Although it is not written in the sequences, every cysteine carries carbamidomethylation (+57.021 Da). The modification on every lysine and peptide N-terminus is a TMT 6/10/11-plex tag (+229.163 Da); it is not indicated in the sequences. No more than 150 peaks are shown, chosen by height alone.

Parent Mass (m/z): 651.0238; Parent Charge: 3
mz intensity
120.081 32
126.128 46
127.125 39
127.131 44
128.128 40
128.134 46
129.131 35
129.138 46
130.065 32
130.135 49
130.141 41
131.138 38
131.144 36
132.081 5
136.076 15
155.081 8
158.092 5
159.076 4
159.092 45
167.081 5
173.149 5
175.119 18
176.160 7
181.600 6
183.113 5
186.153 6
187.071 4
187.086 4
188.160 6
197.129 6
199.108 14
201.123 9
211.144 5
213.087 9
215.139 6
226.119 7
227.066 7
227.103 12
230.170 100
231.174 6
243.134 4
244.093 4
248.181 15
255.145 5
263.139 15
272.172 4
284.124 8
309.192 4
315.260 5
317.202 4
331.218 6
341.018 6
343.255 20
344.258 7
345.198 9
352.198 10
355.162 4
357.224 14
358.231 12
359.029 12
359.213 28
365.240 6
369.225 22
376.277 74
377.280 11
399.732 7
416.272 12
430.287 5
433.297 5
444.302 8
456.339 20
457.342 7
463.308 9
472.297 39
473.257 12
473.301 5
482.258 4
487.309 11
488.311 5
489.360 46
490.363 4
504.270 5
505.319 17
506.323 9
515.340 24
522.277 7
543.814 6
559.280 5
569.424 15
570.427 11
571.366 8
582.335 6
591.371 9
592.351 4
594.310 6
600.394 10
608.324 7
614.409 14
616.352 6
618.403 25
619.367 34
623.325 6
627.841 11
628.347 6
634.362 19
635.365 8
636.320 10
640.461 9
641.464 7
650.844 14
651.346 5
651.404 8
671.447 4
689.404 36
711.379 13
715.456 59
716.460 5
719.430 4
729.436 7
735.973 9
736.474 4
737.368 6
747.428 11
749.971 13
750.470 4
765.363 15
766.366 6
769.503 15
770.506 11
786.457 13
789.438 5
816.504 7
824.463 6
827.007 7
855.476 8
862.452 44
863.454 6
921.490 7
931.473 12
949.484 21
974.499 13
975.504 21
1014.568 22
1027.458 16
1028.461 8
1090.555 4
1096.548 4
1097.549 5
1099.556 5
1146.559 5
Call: ELFQDSWTPELK
Confidence in the match: confident
Precursor mass error: -0.4 ppm | Share of listed intensity explained: 52% | Bonds covered: 11 of 11 | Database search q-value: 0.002 | Observed mass: 1950.050 Da | Order not shown by the fragments: none
Ion assignments: 120.081 Imm-F, 126.128 reporter, 127.125 reporter, 127.131 reporter, 128.128 reporter, 128.134 reporter, 129.131 reporter, 129.138 reporter, 130.135 reporter, 130.141 reporter, 131.138 reporter, 131.144 reporter, 159.092 Imm-W, 230.170 whole tag, 231.174 whole tag iso1, 331.218 a1, 359.213 b1, 376.277 y1, 377.280 y1 iso1, 444.302 a2, 472.297 b2, 473.301 b2 iso1, 489.360 y2, 490.363 y2 iso1, 591.371 a3, 594.310 y8-NH3 2+, 600.394 y3-H2O, 618.403 y3, 619.367 b3, 715.456 y4, 716.460 y4 iso1, 719.430 a4, 747.428 b4, 816.504 y5, 862.452 b5, 863.454 b5 iso1, 921.490 a6, 931.473 b6-H2O, 949.484 b6

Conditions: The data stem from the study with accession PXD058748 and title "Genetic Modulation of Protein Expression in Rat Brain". This sample is of Rattus norvegicus origin. Digest: trypsin. Data were collected with HCD fragmentation on Orbitrap Fusion.